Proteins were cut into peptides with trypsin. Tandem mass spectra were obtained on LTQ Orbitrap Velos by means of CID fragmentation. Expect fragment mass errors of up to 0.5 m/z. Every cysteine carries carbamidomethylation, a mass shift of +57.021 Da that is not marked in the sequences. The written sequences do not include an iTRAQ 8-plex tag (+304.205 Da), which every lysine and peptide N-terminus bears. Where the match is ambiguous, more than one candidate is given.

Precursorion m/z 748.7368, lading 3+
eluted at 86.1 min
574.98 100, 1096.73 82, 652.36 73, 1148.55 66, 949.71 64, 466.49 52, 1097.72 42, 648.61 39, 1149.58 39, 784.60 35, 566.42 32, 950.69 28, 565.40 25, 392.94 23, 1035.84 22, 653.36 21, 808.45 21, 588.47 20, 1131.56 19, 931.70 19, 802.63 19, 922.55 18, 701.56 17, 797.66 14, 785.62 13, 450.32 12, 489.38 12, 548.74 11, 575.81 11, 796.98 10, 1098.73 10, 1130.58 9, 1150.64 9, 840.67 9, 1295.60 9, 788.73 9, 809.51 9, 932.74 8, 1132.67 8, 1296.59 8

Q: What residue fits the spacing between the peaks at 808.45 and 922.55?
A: Observed difference: 114.10. Matching residue: asparagine (N). Residue mass: 114.04.

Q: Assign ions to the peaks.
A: 450.32 is y(3), 565.40 is y(4), 652.36 is y(5), 808.45 is y(7), 922.55 is y(8), 1148.55 is y(10), 574.98 is y(10) 2+, 1295.60 is y(11), 648.61 is y(11) 2+, 489.38 is b(2), 588.47 is b(3), 701.56 is b(4), 802.63 is b(5), 949.71 is b(6), 1096.73 is b(7), 796.98 is b(12) 2+, 840.67 is b(13) 2+, 1035.84 is b(16) 2+, 1130.58 is y(10)-H2O, 1131.56 is y(10)-NH3, 784.60 is b(5)-H2O, 931.70 is b(6)-H2O, 653.36 is y(5) M+1, 785.62 is b(5)-H2O M+1, 809.51 is y(7) M+1, 932.74 is b(6)-H2O M+1, 950.69 is b(6) M+1, 1097.72 is b(7) M+1, 1132.67 is y(10)-NH3 M+1, 1149.58 is y(10) M+1, 1296.59 is y(11) M+1

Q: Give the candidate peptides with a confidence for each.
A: IAVLTFFPENGVSDFQR (near certain, 99%)

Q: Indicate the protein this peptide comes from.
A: Threonine synthase-like 1 (Thnsl1, E9PTK4, Rattus norvegicus), residues 401 to 417.